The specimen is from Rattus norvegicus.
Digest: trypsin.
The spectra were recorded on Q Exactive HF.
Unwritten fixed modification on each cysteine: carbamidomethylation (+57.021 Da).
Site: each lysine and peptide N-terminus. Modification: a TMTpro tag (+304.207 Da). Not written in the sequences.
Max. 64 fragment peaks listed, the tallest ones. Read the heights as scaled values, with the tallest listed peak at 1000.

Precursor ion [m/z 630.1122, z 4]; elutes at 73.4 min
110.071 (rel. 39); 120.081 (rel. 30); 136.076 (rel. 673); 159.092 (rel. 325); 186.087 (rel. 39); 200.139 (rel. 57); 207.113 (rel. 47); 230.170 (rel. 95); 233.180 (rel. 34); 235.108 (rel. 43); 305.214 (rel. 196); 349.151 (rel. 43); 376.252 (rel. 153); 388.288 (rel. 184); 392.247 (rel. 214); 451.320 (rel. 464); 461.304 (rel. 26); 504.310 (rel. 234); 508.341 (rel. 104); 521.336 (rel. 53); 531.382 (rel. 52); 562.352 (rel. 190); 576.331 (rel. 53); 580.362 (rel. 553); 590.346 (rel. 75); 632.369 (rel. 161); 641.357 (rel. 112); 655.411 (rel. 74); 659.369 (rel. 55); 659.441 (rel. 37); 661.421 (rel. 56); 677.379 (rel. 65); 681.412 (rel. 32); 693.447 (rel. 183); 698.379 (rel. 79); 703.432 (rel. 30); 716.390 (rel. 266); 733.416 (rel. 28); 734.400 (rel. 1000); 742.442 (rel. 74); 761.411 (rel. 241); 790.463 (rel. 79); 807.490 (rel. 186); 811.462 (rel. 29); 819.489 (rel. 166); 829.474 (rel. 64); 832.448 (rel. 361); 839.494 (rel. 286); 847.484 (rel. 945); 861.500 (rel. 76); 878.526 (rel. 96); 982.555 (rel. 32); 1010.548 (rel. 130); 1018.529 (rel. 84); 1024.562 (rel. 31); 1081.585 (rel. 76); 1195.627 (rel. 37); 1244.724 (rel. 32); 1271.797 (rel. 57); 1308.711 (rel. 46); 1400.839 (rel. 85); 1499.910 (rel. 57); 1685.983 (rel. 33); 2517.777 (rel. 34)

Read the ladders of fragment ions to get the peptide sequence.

The precursor at m/z 630.1122 with charge 4+ has a neutral mass of 2516.420 Da.

Here is the y series, read from the C-terminus and starting from water plus a proton (19.018):
y1 451.320: +432.302 = K(+304.21)
y2 508.341: +57.021 = G
y3 655.411: +147.070 = F
y4 742.442: +87.031 = S
y5 839.494: +97.052 = P
y6 1271.797: +432.303 = K(+304.21)
y7 1400.839: +129.042 = E
y8 1499.910: +99.071 = V
y9 1685.983: +186.073 = W
Last y -> MH+ (whole peptide): 831.44 = a stretch that the mass alone does not identify

The b series goes from the N-terminus, and its starting value is a proton (1.007):
b1 376.252: +375.245 = A with the terminal +304.21
b2 504.310: +128.058 = Q
b3 632.369: +128.059 = Q
b4 761.411: +129.042 = E
b5 832.448: +71.037 = A
b6 1018.529: +186.081 = W

This spectrum was matched to AQQEAWVEKPSFGK, which has a computed mass of 2516.421 Da.

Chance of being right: 0.99
Fragment assignments:
120.081,immonium F
159.092,immonium W
305.214,cleaved tag
376.252,b1
451.320,y1
504.310,b2
508.341,y2
632.369,b3
655.411,y3
661.421,internal-VEK
733.416,a4
742.442,y4
761.411,b4
832.448,b5
839.494,y5
1018.529,b6
1271.797,y6
1400.839,y7
1499.910,y8
1685.983,y9